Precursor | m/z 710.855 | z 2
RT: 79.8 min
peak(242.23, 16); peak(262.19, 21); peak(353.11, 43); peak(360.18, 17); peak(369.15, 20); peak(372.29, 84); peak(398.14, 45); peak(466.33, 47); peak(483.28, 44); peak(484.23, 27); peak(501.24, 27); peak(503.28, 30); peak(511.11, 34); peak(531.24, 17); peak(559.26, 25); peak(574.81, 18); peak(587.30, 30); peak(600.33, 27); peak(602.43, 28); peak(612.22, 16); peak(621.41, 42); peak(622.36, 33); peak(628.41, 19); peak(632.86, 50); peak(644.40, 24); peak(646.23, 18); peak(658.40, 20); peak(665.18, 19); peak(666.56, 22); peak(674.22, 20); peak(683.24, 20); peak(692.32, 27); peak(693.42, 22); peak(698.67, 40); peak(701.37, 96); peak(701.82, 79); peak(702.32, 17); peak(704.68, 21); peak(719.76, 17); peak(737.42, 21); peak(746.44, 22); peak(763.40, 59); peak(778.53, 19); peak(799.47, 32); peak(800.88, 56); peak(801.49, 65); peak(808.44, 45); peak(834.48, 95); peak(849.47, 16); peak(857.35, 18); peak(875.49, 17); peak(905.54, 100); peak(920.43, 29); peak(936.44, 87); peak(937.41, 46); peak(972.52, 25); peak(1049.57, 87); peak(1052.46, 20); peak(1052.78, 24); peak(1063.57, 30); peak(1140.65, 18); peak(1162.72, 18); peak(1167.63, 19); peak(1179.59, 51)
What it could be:
1. [Formyl]-KPDFAAYVEPQK | 90%
Elemental formula: C66H97N15O20
Theoretical neutral mass: 1419.7034 Da
Matched intensity: 36%
Bond coverage: 9 of 11
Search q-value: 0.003
Residues whose order the peaks leave open: P10-K12
Interpreted peaks:
- y3, 372.29
- y4, 501.24
- y5, 600.33
- y6, 763.40
- y7, 834.48
- y8, 905.54
- y9, 1052.46
- y10, 1167.63
- y11(2+), 632.86
- b3, 369.15
- b5, 587.30
- b6, 658.40
- b8, 920.43
- b9, 1049.57
- y6-17, 746.44
- a5, 559.26
- p-18(2+), 701.37

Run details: Sample origin: Prymnesium parvum. The sample: strain: 12B1; material: lyophilized cell pellet; extract: tryptic peptides (urea/SDS lysate). Proteins were proteolysed with trypsin. Instrument: Orbitrap Fusion (fragmentation by CID). Fragment m/z values are accurate only to about 0.5.